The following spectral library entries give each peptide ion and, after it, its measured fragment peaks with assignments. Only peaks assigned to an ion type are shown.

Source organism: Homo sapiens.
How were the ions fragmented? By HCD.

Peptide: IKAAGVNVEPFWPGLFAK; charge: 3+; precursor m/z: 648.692
<peaks>
102.055;0.380 "Imm-E"
120.081;0.512 "Imm-F"
129.102;0.663 "y1-H2O"
143.117;0.074 "int. GL-CO"
147.112;0.046 "y1"
159.091;0.374 "Imm-W"
171.113;0.077 "int. GL"
186.123;0.060 "int. VN-CO"
201.122;0.079 "y2-NH3"
214.117;0.053 "int. VN"
217.133;0.277 "int. PF-CO"
227.102;0.048 "int. EP"
228.133;0.044 "int. AGV"
242.185;0.059 "b2"
245.128;0.260 "int. PF"
268.164;0.072 "y5++"
299.171;0.085 "int. AAGV"
316.690;0.148 "y6++"
327.699;0.068 "b7++"
365.218;0.078 "y3"
415.233;0.044 "int. PGLF"
431.207;0.057 "int. PFW"
486.268;0.070 "int. PGLFA"
531.789;0.142 "y9++"
540.350;0.071 "b6"
632.375;1.000 "y6"
654.393;0.342 "b7"
753.453;0.181 "b8"
818.448;0.371 "y7"
882.501;0.128 "b9"
965.522;0.057 "y8"
1062.572;0.397 "y9"
</peaks>
Confidence: 99%

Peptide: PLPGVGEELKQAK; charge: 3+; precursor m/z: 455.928
<peaks>
101.071;0.039 "Imm-Q"
102.055;0.077 "Imm-E"
129.102;0.299 "y1-H2O"
130.086;0.041 "y1-NH3"
147.112;0.110 "y1"
183.149;1.000 "a2"
211.143;0.264 "b2"
218.148;0.099 "y2"
254.150;0.131 "int. PGV"
268.165;0.036 "int. LPG"
385.884;0.157 "y11+++"
501.284;0.034 "y9++"
529.793;0.135 "y10++"
569.319;0.042 "y11-H2O++"
569.808;0.082 "y11-NH3++"
578.320;0.758 "y11++"
587.383;0.066 "y5"
716.426;0.040 "y6"
902.490;0.240 "y8"
1001.562;0.080 "y9"
</peaks>
Confidence: 99%

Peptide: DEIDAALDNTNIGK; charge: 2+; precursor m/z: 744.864
<peaks>
129.102;0.549 "y1-H2O"
130.086;0.245 "y1-NH3"
147.113;0.387 "y1"
204.134;0.326 "y2"
217.082;0.449 "a2"
245.077;1.000 "b2"
300.155;0.070 "int. IDA"
317.219;0.059 "y3"
358.161;0.154 "b3"
473.187;0.070 "b4"
544.221;0.063 "b5"
615.264;0.061 "b6"
646.351;0.144 "y6"
761.379;0.335 "y7"
874.465;0.343 "y8"
945.504;0.348 "y9"
1016.537;0.264 "y10"
1131.566;0.323 "y11"
</peaks>
Confidence: 99%